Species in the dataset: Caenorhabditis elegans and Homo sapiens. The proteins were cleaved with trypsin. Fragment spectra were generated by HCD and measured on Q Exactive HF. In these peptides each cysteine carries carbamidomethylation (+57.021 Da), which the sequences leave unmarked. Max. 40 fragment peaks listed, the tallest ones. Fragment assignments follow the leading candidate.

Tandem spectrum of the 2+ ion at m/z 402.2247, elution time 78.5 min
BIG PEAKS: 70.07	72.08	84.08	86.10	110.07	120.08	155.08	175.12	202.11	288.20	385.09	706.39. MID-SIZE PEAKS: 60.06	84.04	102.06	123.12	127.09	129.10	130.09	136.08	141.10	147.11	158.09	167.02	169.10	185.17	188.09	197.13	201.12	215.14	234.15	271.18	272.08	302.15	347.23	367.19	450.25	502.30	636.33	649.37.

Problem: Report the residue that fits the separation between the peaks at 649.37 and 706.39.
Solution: The observed gap, 57.02, agrees with the residue mass of glycine (G), 57.02.

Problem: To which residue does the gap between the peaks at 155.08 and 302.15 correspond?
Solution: Observed difference: 147.07. Matching residue: phenylalanine (F). Residue mass: 147.07.

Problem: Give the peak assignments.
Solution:
y1 +R 175.12
y2 +L 288.20
y4 +VD 502.30
y5 +F 649.37
y6 +G 706.39
b2 +PG 155.08
b3 +F 302.15
y1-NH3 158.09
y2-NH3 271.18
a2 127.09
immonium P 70.07
immonium V 72.08
immonium L/I 86.10
immonium F 120.08

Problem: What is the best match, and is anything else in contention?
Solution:
1. PGFVDLR | firm

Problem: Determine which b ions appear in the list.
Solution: b2 and b3.

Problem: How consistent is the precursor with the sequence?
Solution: The theoretical m/z is 402.2241, which gives an error of +1.4 ppm.

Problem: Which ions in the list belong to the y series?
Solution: y1, y2, y4, y5 and y6.

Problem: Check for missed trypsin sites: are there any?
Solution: No missed cleavages.